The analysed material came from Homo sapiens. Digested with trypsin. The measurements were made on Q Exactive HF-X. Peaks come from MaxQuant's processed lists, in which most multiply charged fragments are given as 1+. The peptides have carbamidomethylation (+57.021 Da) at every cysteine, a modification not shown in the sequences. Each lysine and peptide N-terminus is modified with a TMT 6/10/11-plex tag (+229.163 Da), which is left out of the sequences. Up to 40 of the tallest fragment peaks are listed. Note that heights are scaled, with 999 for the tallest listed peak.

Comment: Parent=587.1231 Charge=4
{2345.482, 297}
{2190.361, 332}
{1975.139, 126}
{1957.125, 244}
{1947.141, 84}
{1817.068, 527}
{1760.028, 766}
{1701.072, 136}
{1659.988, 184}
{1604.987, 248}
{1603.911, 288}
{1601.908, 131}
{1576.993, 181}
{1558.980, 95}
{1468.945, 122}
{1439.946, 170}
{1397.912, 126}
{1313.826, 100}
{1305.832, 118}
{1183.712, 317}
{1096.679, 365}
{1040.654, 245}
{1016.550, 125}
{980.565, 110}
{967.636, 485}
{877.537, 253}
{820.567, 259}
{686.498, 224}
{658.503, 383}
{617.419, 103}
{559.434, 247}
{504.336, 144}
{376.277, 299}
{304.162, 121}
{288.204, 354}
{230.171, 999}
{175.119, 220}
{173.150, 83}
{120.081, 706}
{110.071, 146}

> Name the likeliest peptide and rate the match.
KVPAADKAPYLQK
ID confidence: 99%
Competing matches: none in contention

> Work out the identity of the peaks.
intact tag = 230.17, y1 = 376.28, y2 = 504.34, a1 = 559.43, y3 = 617.42, a2 = 658.50, b2 = 686.50, y5 = 877.54, b6 = 1040.65, y7 = 1305.83, b7 = 1397.91, b8 = 1468.95, y11 = 1659.99, precursor = 2345.48

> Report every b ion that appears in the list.
b2, b6, b7 and b8.

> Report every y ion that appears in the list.
y1, y2, y3, y5, y7 and y11.